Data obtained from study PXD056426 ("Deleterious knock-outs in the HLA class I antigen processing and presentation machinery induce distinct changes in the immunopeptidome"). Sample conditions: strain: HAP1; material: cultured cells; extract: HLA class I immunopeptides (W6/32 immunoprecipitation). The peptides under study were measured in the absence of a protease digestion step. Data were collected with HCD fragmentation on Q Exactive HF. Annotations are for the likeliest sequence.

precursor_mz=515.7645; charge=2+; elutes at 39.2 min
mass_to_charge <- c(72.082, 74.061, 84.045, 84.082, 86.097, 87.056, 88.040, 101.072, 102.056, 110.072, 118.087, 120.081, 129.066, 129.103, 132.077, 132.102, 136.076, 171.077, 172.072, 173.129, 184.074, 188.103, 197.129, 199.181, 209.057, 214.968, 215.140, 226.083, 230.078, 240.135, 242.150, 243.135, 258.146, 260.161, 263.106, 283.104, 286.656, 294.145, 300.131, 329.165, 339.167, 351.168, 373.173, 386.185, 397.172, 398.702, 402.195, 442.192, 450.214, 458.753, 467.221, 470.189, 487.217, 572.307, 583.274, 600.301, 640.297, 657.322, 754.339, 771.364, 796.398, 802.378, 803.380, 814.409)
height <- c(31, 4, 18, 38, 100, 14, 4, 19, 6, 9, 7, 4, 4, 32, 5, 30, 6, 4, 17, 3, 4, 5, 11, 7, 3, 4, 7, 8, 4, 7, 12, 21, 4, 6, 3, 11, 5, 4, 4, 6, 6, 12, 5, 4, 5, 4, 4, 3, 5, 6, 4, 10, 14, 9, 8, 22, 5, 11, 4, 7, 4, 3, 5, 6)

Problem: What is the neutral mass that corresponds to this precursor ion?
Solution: By the relation M = (m/z − 1.00728) × 2, M is 1029.514 Da.

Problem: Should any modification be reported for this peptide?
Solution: No modification to report.

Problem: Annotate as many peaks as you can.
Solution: [(132.10, "y1 +L"), (260.16, "y2 +Q"), (258.15, "b2 +KE"), (373.17, "b3 +D"), (487.22, "b4 +N"), (600.30, "b5 +I"), (657.32, "b6 +G"), (329.17, "b6^2"), (771.36, "b7 +N"), (386.19, "b7^2"), (450.21, "b8^2 +Q"), (242.15, "y2-H2O"), (243.14, "y2-NH3"), (240.14, "b2-H2O"), (470.19, "b4-NH3"), (583.27, "b5-NH3"), (640.30, "b6-NH3"), (754.34, "b7-NH3"), (572.31, "a5"), (172.07, "internal GN"), (230.08, "internal DN"), (300.13, "internal GNQ"), (84.05, "immonium E-H2O"), (84.08, "immonium K-NH3"), (86.10, "immonium L/I"), (87.06, "immonium N"), (88.04, "immonium D"), (101.07, "immonium Q"), (102.06, "immonium E")]

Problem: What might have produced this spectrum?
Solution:
1) KEDNIGNQL (99%)

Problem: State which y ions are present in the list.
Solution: y1 and y2.